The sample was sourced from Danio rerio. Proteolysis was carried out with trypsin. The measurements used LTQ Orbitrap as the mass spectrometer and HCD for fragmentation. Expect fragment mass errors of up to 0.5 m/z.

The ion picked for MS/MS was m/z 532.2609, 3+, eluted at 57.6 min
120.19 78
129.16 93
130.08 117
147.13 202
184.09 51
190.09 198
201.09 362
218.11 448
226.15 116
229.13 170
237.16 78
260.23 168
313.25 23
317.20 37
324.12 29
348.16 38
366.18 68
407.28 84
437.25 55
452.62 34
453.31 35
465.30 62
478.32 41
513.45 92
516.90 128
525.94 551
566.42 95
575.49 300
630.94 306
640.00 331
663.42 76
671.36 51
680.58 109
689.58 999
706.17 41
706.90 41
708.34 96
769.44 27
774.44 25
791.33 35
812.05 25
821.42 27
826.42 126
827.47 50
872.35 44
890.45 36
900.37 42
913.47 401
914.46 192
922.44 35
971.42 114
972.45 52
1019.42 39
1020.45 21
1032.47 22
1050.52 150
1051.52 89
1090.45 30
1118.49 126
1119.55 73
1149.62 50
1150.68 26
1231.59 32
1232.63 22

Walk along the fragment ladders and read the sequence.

Precursor m/z = 532.2609, charge = 3+, neutral mass = 1593.761 Da.

y ions: C-terminus first, starting mass water plus a proton (19.018):
y1 147.13: +128.11 = K/Q
y2 260.23: +113.10 = L/I
y3 407.28: +147.05 = F
y4 478.32: +71.04 = A
y6 663.42: +185.10 = a mass that would fit A + N, or G + K/Q
y7 826.42: +163.00 = Y
y8 913.47: +87.05 = S
y9 1050.52: +137.05 = H
y10 1149.62: +99.10 = V
How far from the last y ion to MH+? 445.15 = an open gap

In the b series, reading runs from the N-terminus and begins at a proton (1.007):
b2 218.11: +217.10 = a mass that would fit C(+57.02) + G
b3 317.20: +99.09 = V

Between the cleavages of b 317.20 and y 1149.62, by the precursor mass: 128.96 = E

These singly charged ions give only part of the sequence: [217.10]VEVHSY[185.10]AFL(K/Q). L is written for L/I.

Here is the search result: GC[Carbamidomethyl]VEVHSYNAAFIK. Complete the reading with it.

- GC[Carbamidomethyl]: calculated 217.052, observed 217.10
- NA: calculated 185.080, observed 185.10
Total: 1593.761 Da calculated, 1593.761 Da from the precursor.

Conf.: 99%
Assignments:
120.19  immonium F
129.16  y1-H2O
130.08  y1-NH3
147.13  y1
190.09  a2
218.11  b2
260.23  y2
317.20  b3
407.28  y3
478.32  y4
513.45  y13+++
516.90  y9-H2O++
525.94  y9++
566.42  y10-H2O++
575.49  y10++
630.94  y11-H2O++
640.00  y11++
663.42  y6
680.58  y12-H2O++
689.58  y12++
826.42  y7
827.47  y7 iso1
913.47  y8
914.46  y8 iso1
1050.52  y9
1051.52  y9 iso1
1149.62  y10
1150.68  y10 iso1